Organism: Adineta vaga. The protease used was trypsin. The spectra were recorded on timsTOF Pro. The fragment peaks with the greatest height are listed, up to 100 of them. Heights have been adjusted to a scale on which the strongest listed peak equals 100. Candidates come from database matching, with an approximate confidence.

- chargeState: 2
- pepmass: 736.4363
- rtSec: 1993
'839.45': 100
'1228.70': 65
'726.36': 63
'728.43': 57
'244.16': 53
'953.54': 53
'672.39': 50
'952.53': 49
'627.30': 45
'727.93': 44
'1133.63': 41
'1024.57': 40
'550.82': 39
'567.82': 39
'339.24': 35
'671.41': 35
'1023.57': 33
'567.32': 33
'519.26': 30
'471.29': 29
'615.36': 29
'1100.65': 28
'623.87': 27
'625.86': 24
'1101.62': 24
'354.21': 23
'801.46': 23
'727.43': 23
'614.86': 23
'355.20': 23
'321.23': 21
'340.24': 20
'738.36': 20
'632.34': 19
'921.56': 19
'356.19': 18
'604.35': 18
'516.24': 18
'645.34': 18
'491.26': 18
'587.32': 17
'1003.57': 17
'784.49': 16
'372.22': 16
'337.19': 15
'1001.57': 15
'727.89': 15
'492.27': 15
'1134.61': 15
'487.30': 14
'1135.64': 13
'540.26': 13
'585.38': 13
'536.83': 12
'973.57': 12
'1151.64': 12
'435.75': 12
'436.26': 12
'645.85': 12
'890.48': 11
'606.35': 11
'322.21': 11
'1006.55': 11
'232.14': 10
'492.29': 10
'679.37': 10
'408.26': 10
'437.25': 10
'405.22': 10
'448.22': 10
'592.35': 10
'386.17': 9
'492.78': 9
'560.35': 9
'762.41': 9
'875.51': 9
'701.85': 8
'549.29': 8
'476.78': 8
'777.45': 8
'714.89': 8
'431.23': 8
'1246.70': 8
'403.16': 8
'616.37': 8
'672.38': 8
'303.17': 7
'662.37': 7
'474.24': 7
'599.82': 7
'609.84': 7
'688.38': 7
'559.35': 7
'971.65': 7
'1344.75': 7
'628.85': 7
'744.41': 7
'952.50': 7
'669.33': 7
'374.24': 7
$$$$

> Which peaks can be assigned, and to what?
244.16 -> y2, 372.22 -> y3, 471.29 -> y4, 671.41 -> y6, 784.49 -> y7, 921.56 -> y8, 1133.63 -> y10, 567.32 -> y10²⁺, 1246.70 -> y11, 623.87 -> y11²⁺, 672.39 -> y12²⁺, 339.24 -> b3, 688.38 -> b6, 801.46 -> b7, 1001.57 -> b9, 1100.65 -> b10, 550.82 -> b10²⁺, 1228.70 -> b11, 614.86 -> b11²⁺, 354.21 -> y3-H2O, 355.20 -> y3-NH3, 615.36 -> y11-NH3²⁺, 321.23 -> b3-H2O, 322.21 -> b3-NH3, 435.75 -> b8-H2O²⁺, 492.29 -> b9-H2O²⁺, 492.78 -> b9-NH3²⁺, 606.35 -> b11-NH3²⁺, 727.43 -> parent-H2O²⁺, 727.93 -> parent-NH3²⁺, 567.82 -> y10²⁺ iso1, 728.43 -> parent-NH3²⁺ iso1

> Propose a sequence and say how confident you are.
KPLPDHISIVQPK [confident, 99%]